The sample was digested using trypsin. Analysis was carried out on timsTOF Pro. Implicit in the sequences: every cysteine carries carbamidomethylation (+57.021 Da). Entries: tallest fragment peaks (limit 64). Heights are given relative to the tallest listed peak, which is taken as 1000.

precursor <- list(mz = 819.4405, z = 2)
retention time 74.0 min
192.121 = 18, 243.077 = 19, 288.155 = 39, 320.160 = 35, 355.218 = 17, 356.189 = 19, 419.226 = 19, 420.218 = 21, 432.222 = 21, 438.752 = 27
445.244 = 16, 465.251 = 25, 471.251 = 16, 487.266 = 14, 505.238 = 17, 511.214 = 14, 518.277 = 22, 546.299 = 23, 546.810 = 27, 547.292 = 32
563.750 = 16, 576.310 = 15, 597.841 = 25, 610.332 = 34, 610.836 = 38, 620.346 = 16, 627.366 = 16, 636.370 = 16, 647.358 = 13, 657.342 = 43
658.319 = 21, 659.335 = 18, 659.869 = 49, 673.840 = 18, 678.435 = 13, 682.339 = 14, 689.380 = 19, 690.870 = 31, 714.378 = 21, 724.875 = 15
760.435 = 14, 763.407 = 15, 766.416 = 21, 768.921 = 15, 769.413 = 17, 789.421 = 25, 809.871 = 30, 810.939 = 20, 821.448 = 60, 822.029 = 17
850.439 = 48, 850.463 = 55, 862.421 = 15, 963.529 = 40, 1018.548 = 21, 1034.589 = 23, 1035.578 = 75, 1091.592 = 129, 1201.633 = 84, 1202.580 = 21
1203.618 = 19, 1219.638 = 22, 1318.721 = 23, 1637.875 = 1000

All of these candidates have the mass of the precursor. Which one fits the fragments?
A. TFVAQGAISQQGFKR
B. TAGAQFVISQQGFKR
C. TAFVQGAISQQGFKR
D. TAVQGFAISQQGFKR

The peptide is TAFVQGAISQQGFKR (C). Totals of matched b and y ions: 11 for A, 4 for B, 14 for C and 5 for D.

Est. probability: 0.99
Peak annotations: 1637.875 prec, 1091.592 y10, 1201.633 y11-H2O, 850.463 y7, 659.869 y12++, 657.342 b7-H2O, 963.529 y8, 610.836 y11++ isotope, 320.160 b3, 610.332 y11++, 547.292 b5, 1034.589 y9, 546.299 y10++, 1318.721 y12, 1219.638 y11, 658.319 b7-NH3, 432.222 FVQG internal, 810.939 prec-NH3++, 419.226 b4, 768.921 y14++, 724.875 y13-NH3++, 763.407 y6